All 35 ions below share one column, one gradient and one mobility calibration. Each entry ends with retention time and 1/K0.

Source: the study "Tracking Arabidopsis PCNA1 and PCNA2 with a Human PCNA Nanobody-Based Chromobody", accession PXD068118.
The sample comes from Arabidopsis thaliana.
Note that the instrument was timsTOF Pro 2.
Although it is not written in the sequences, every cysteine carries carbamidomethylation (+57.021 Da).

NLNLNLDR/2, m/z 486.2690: 33.6 min, 1/K0 0.830
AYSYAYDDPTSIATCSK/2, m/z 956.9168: 34.6 min, 1/K0 1.115
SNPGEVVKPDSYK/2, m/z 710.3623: 15.1 min, 1/K0 0.954
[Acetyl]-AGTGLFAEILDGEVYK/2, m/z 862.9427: 79.8 min, 1/K0 1.136
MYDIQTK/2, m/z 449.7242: 18.0 min, 1/K0 0.804
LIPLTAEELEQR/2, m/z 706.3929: 50.8 min, 1/K0 0.981
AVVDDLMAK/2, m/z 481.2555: 32.5 min, 1/K0 0.814
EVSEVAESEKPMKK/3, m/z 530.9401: 12.4 min, 1/K0 0.805
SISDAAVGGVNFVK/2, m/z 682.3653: 43.8 min, 1/K0 0.941
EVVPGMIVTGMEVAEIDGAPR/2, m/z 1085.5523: 72.5 min, 1/K0 1.182
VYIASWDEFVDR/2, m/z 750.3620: 64.0 min, 1/K0 1.006
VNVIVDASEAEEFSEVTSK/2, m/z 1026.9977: 58.4 min, 1/K0 1.153
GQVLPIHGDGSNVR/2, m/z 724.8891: 22.2 min, 1/K0 0.987
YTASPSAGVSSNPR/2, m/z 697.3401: 13.6 min, 1/K0 0.956
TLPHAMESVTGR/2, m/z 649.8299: 22.7 min, 1/K0 0.944
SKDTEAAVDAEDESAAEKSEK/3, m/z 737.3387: 12.4 min, 1/K0 0.935
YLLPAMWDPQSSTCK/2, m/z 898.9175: 65.8 min, 1/K0 1.071
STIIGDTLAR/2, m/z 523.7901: 34.1 min, 1/K0 0.848
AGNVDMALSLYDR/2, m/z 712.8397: 48.5 min, 1/K0 0.987
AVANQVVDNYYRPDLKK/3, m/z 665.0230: 28.7 min, 1/K0 0.826
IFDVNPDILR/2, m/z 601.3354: 61.9 min, 1/K0 0.904
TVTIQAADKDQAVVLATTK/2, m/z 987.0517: 36.8 min, 1/K0 1.196
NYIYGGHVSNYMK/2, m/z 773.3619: 26.3 min, 1/K0 1.036
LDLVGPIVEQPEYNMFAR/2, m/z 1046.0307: 72.8 min, 1/K0 1.187
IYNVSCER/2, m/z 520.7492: 14.9 min, 1/K0 0.826
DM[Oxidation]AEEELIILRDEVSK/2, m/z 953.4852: 60.7 min, 1/K0 1.178
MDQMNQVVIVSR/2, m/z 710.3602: 36.0 min, 1/K0 0.971
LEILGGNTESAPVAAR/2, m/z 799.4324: 42.3 min, 1/K0 1.021
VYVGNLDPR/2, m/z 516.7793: 26.7 min, 1/K0 0.864
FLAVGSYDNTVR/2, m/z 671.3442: 38.2 min, 1/K0 0.967
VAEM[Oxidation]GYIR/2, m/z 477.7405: 15.6 min, 1/K0 0.798
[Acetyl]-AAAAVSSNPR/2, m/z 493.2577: 15.8 min, 1/K0 0.829
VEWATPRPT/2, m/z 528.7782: 26.6 min, 1/K0 0.843
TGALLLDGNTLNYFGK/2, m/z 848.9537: 68.0 min, 1/K0 1.046
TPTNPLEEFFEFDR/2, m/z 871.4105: 77.7 min, 1/K0 1.052